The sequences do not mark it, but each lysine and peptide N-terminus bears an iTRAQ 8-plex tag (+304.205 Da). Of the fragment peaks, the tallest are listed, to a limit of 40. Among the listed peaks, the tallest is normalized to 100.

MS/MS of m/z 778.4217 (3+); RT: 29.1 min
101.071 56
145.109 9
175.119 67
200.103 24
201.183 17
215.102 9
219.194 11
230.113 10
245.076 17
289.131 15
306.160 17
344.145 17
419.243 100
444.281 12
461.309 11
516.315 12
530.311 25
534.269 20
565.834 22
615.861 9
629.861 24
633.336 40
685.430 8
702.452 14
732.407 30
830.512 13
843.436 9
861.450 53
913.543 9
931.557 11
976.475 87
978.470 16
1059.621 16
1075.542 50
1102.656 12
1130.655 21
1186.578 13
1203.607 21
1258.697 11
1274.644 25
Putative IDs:
#1 RLQQTQAQVDEVVDIMR (99%)
Mods: only the fixed ones
Elemental formula: C91[13C]7H169N30[15N]O32S
Theoretical neutral mass: 2332.2476 Da
Error: -1.8 ppm
Cleavages seen: 15 of 16
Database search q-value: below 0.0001
Observed mass: 2332.243 Da
Residues the ladder does not order: L2-Q3
Annotated peaks:
101.071 56 Imm-Q
145.109 9 none
175.119 67 y1
200.103 24 int(QA)
201.183 17 none
215.102 9 int(VD)
219.194 11 none
230.113 10 int(QT)
245.076 17 int(DE)
289.131 15 y2-NH3
306.160 17 y2
344.145 17 int(VDE)
419.243 100 y3
444.281 12 none
461.309 11 b1
516.315 12 none
530.311 25 b6²⁺
534.269 20 y4
565.834 22 b7²⁺
615.861 9 none
629.861 24 b8²⁺
633.336 40 y5
685.430 8 b3-NH3
702.452 14 b3
732.407 30 y6
830.512 13 b4
843.436 9 y7-H2O
861.450 53 y7
913.543 9 b5-H2O
931.557 11 b5
976.475 87 y8
978.470 16 none
1059.621 16 b6
1075.542 50 y9
1102.656 12 a7
1130.655 21 b7
1186.578 13 y10-NH3
1203.607 21 y10
1258.697 11 none
1274.644 25 y11

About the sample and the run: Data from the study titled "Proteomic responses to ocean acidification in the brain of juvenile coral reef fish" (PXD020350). Organism of origin: Acanthochromis polyacanthus. Experimental condition: material: whole brain; time: juvenile, 5 weeks old; extract: protein, tryptic peptides, SCX fractionated; mixed channels: control and elevated CO2 (short-term, long-term, inter-generational) for sensitive and tolerant parental phenotypes. The protein sample was treated with trypsin for digestion. Note that the instrument was Q Exactive HF.